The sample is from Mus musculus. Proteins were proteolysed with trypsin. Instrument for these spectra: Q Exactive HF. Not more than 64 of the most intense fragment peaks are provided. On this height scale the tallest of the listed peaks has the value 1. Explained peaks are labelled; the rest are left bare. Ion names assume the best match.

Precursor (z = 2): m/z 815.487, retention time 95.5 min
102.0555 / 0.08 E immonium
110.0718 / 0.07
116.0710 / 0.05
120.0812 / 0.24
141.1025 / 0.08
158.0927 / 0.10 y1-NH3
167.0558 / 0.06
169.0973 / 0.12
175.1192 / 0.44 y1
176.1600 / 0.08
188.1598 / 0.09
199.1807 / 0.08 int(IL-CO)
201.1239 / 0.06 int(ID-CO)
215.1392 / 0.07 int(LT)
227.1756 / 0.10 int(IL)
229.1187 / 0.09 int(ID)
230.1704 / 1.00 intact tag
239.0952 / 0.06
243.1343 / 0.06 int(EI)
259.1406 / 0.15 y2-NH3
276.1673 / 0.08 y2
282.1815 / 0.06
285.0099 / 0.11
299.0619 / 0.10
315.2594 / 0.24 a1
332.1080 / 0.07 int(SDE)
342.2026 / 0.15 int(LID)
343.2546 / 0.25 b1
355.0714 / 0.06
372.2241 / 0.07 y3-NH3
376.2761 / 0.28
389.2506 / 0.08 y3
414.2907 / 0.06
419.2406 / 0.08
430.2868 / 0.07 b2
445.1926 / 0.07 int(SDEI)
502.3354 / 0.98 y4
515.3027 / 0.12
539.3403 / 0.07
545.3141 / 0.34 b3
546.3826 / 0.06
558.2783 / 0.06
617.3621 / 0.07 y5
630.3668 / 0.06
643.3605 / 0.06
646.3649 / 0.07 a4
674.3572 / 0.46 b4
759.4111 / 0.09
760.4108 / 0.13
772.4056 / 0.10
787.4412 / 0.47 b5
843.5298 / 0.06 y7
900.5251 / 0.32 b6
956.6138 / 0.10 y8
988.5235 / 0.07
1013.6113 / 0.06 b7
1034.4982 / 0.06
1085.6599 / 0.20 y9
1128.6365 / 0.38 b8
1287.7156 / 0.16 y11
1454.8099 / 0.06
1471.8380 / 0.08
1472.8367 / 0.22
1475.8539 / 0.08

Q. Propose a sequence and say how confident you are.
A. [TMT6plex]-LSDEILIDILTR
ID confidence: near certain
Likely co-fragmented peptide: [TMT6plex]-IGDQEFDSLPALLEFYK[TMT6plex] (3+, m/z 815.12): y1 at 376.2761, b3 at 515.3027, y2 at 539.3403, b4 at 643.3605, b5 at 772.4056, b7 at 1034.4982